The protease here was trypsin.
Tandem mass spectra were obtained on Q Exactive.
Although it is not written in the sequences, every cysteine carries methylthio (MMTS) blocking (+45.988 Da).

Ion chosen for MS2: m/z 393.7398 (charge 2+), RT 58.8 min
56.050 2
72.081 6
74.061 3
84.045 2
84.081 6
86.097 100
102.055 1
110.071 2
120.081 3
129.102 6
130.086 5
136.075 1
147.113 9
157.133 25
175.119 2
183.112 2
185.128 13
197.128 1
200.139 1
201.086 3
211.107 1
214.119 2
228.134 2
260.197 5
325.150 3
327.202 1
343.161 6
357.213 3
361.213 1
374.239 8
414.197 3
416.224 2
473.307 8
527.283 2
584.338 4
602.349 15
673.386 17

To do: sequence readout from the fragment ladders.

The 2+ precursor at m/z 393.7398 corresponds to a neutral mass of 785.465 Da.

The y series goes from the C-terminus, and its starting value is water plus a proton (19.018):
y1 147.113: +128.095 = K
y2 260.197: +113.084 = L/I
y3 374.239: +114.042 = N
y4 473.307: +99.068 = V
y5 602.349: +129.042 = E
y6 673.386: +71.037 = A
Between the last y ion and the whole peptide (MH+): 113.09 = L/I

b series, N-terminal residue first, counted from a proton (1.007):
b2 185.128: +184.121 = a gap (could be A + L/I, in either order)
b(n) 527.283: +342.155 = residues left unassigned
Remainder from the last b ion to MH+ minus water: 241.18 = a gap (could be K + L/I, in either order)

The peptide LAEVNLK is the match, with a theoretical mass of 785.465 Da. The masses do not tell L from I, so that choice is not read from the ladders.

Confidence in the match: 99%
Peak annotations: {"immonium V": 72.081, "immonium E-H2O": 84.045, "immonium K-NH3": 84.081, "immonium L/I": 86.097, "immonium E": 102.055, "y1-H2O": 129.102, "y1-NH3": 130.086, "y1": 147.113, "a2": 157.133, "b2": 185.128, "int NL-CO": 200.139, "int AE": 201.086, "int VN": 214.119, "int NL": 228.134, "y2": 260.197, "int EVN-H2O": 325.150, "int VNL": 327.202, "int EVN": 343.161, "y3-NH3": 357.213, "y3": 374.239, "int AEVN": 414.197, "y4": 473.307, "b5": 527.283, "y5-H2O": 584.338, "y5": 602.349, "y6": 673.386}